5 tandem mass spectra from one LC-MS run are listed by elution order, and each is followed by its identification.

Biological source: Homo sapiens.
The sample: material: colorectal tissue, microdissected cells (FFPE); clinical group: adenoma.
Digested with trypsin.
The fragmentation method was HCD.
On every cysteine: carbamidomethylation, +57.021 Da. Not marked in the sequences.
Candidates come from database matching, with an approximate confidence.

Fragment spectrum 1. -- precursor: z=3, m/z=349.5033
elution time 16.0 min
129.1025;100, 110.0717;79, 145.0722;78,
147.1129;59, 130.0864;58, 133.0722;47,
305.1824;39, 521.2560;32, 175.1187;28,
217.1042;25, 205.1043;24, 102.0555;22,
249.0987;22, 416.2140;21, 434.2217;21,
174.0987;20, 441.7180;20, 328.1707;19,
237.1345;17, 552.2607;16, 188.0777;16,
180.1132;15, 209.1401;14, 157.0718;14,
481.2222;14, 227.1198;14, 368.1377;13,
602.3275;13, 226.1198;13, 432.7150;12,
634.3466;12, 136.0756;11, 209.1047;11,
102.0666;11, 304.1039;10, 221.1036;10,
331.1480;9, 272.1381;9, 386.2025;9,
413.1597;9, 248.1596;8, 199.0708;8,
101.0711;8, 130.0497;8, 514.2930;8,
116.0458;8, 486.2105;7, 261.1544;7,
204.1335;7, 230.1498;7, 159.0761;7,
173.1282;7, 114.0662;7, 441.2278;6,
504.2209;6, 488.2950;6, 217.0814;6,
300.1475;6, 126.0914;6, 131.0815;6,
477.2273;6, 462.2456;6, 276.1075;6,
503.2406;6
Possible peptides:
1. M[Oxidation]QHLSEGTK - very high
Precursor error: +1.7 ppm
Peak assignments: 129.1025 = y1-H2O | 110.0717 = immonium H | 147.1129 = y1 | 130.0864 = y1-NH3 | 305.1824 = y3 | 521.2560 = y5 | 102.0555 = immonium E | 416.2140 = y4-H2O | 434.2217 = y4 | 441.7180 = y8-NH3²⁺ | 328.1707 = parent-CH4SO³⁺ | 634.3466 = y6 | 209.1047 = y4-NH3²⁺ | 386.2025 = y7²⁺ | 413.1597 = b3 | 248.1596 = y2 | 101.0711 = immonium Q | 230.1498 = y2-H2O | 441.2278 = y8-H2O²⁺ | 462.2456 = b4-CH4SO | 503.2406 = y5-H2O

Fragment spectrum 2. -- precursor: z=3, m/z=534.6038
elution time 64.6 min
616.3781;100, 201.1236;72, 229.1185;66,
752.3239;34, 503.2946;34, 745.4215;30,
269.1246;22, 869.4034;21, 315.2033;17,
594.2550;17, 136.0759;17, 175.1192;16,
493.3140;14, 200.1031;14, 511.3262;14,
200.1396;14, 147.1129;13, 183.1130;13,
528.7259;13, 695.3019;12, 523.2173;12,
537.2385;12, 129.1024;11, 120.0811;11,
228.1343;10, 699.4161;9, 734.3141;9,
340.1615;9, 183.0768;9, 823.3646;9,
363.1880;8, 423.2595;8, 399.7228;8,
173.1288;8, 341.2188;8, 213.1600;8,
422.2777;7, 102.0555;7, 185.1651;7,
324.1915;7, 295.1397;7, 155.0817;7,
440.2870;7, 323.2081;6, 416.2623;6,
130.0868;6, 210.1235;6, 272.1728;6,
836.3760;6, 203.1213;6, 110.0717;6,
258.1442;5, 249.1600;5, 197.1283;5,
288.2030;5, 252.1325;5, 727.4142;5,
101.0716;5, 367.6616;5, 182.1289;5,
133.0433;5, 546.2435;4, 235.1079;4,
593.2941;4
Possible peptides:
1. QVLVAPGNAGTACSEK - very high
Precursor error: +1.0 ppm
Peak assignments: 752.3239 = y7 | 269.1246 = int(PGN) | 594.2550 = y5 | 493.3140 = b5-H2O | 511.3262 = b5 | 200.1396 = a2 | 147.1129 = y1 | 695.3019 = y6 | 523.2173 = y4 | 537.2385 = y11-H2O²⁺ | 129.1024 = y1-H2O | 228.1343 = b2 | 734.3141 = y7-H2O | 340.1615 = int(APGN) | 823.3646 = y8 | 363.1880 = y3 | 423.2595 = b4-NH3 | 341.2188 = b3 | 422.2777 = b4-H2O | 102.0555 = immonium E | 324.1915 = b3-NH3 | 440.2870 = b4 | 323.2081 = b3-H2O | 130.0868 = y1-NH3 | 210.1235 = b2-H2O | 258.1442 = y2-H2O | 101.0716 = a1 | 367.6616 = y7-H2O²⁺ | 133.0433 = immonium C(cam) | 546.2435 = y11²⁺

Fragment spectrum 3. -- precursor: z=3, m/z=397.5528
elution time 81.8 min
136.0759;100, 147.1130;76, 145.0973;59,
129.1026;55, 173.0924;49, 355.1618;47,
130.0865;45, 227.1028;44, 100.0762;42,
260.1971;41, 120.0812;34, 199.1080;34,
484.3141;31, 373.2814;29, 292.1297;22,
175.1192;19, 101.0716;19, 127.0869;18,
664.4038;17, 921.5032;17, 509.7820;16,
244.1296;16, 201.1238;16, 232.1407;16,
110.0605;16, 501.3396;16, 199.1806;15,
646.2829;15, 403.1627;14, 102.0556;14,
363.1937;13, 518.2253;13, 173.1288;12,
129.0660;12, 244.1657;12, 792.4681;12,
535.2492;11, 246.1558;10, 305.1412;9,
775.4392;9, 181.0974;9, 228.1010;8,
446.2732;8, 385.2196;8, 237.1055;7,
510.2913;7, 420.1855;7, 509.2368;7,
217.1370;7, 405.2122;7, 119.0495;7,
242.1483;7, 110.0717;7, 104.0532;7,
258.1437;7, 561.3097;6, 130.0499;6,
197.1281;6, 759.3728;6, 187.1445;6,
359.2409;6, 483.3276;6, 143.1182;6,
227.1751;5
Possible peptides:
1. ATPEQYQILK - very high
Precursor error: +1.9 ppm
Peak assignments: 136.0759 = immonium Y | 147.1130 = y1 | 145.0973 = a2 | 129.1026 = y1-H2O | 173.0924 = b2 | 355.1618 = int(PEQ) | 130.0865 = y1-NH3 | 227.1028 = int(PE) | 260.1971 = y2 | 199.1080 = int(TP) | 484.3141 = y4-NH3 | 373.2814 = y3 | 292.1297 = int(QY) | 101.0716 = immonium Q | 664.4038 = y5 | 921.5032 = y7 | 509.7820 = y8²⁺ | 501.3396 = y4 | 199.1806 = int(IL-CO) | 646.2829 = int(PEQYQ) | 102.0556 = immonium E | 518.2253 = int(PEQY) | 792.4681 = y6 | 775.4392 = y6-NH3 | 181.0974 = int(TP-H2O) | 420.1855 = int(QYQ) | 509.2368 = b5-H2O | 405.2122 = int(YQI) | 242.1483 = a3 | 759.3728 = int(PEQYQI) | 187.1445 = y3²⁺ | 483.3276 = y4-H2O | 227.1751 = int(IL)

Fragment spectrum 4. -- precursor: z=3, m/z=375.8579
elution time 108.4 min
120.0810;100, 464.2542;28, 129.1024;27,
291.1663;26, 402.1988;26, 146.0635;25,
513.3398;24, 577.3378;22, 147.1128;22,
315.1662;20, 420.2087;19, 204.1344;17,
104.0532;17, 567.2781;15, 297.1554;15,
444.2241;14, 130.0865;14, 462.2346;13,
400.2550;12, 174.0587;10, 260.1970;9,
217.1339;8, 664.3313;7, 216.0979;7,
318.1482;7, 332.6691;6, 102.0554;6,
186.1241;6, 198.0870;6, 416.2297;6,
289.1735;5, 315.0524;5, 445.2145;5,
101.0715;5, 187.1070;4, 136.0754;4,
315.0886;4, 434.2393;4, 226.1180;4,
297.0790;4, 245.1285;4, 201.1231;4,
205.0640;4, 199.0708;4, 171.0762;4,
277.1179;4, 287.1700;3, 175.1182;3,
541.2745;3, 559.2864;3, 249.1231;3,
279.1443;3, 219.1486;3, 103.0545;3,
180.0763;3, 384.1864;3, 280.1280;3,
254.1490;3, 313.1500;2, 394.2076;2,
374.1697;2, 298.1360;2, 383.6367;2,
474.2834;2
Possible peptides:
1. QSVFPFESGK - very high
Precursor error: +1.5 ppm
Peak assignments: 120.0810 = immonium F | 129.1024 = y1-H2O | 291.1663 = y3 | 402.1988 = y4-H2O | 147.1128 = y1 | 315.1662 = b3 | 420.2087 = y4 | 204.1344 = y2 | 567.2781 = y5 | 297.1554 = b3-H2O | 444.2241 = b4-H2O | 130.0865 = y1-NH3 | 462.2346 = b4 | 217.1339 = int(FP-CO) | 664.3313 = y6 | 216.0979 = b2 | 332.6691 = y6²⁺ | 102.0554 = immonium E | 186.1241 = y2-H2O | 198.0870 = b2-H2O | 101.0715 = a1 | 187.1070 = y2-NH3 | 434.2393 = a4 | 245.1285 = int(FP) | 199.0708 = b2-NH3 | 277.1179 = int(FE) | 287.1700 = a3 | 541.2745 = b5-H2O | 559.2864 = b5 | 249.1231 = int(FE-CO) | 374.1697 = int(PFE) | 298.1360 = b3-NH3

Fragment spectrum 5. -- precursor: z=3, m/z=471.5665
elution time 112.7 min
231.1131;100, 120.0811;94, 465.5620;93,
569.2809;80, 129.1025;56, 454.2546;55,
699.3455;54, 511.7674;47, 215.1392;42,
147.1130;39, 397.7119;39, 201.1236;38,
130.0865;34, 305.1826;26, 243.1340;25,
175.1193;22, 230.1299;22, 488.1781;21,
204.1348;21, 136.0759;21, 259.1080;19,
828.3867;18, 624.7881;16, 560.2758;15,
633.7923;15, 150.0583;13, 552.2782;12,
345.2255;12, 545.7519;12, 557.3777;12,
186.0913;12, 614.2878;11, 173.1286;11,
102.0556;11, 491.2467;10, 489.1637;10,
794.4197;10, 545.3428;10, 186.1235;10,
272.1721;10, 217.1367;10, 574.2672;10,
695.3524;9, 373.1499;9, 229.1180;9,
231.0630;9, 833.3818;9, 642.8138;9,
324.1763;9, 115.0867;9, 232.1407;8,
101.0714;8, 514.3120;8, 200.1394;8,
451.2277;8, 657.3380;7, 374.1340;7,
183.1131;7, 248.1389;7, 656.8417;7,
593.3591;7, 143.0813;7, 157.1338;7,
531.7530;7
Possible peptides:
1. QFDDLFRGETGK - very high
Precursor error: +3.2 ppm
Peak assignments: 120.0811 = immonium F | 465.5620 = parent-H2O³⁺ | 569.2809 = y10²⁺ | 129.1025 = y1-H2O | 454.2546 = y8²⁺ | 511.7674 = y9²⁺ | 147.1130 = y1 | 397.7119 = y7²⁺ | 201.1236 = int(DL-CO) | 130.0865 = y1-NH3 | 305.1826 = y3 | 488.1781 = b4-H2O | 204.1348 = y2 | 259.1080 = b2-NH3 | 624.7881 = b11-H2O²⁺ | 560.2758 = y10-H2O²⁺ | 633.7923 = b11²⁺ | 545.7519 = b9-H2O²⁺ | 102.0556 = immonium E | 491.2467 = y5 | 489.1637 = b4-NH3 | 794.4197 = y7 | 186.1235 = y2-H2O | 373.1499 = b3-H2O | 229.1180 = int(DL) | 231.0630 = int(DD) | 642.8138 = y11²⁺ | 324.1763 = y6²⁺ | 101.0714 = a1 | 374.1340 = b3-NH3 | 248.1389 = a2